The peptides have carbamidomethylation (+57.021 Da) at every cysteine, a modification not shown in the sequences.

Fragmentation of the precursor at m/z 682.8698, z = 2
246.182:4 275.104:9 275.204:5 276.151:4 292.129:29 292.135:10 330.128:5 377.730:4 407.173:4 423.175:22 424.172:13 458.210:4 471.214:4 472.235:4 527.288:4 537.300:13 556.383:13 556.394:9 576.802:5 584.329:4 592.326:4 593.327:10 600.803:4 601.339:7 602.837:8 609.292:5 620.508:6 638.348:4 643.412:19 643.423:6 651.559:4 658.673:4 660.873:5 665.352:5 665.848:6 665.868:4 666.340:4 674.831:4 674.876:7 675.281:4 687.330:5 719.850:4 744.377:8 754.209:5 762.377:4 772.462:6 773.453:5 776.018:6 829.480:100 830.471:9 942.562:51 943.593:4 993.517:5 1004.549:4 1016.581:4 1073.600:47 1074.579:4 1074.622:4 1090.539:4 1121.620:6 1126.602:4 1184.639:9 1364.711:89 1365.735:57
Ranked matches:
  YQMIGESPALKK: 0.99
Monoisotopic mass: 1363.7170 Da | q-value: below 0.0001 | Source protein: Sigma-54-dependent Fis family transcriptional regulator (D1631_10315, A0A3M7TFD0) | Protein positions: 146-157 | Measured neutral mass: 1363.725 Da | Order not shown by the fragments: P8-L10
What each peak is: {"b2-NH3": 275.104, "y2": 275.204, "b2": 292.129, "y7-H2O²⁺": 377.730, "b3": 423.175, "y10²⁺": 537.300, "y5": 556.383, "y11-H2O²⁺": 592.326, "b11-H2O²⁺": 600.803, "y11²⁺": 601.339, "y6": 643.412, "y7": 772.462, "y8": 829.480, "y9": 942.562, "y10": 1073.600, "b10": 1090.539, "y11-NH3": 1184.639}

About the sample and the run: The biological source of the sample is Chryseobacterium nematophagum. The sample: material: culture supernatant (secreted proteins); time: overnight culture; extract: TCA precipitation. Digestion of the proteins employed trypsin. The experiment used timsTOF HT as its mass spectrometer.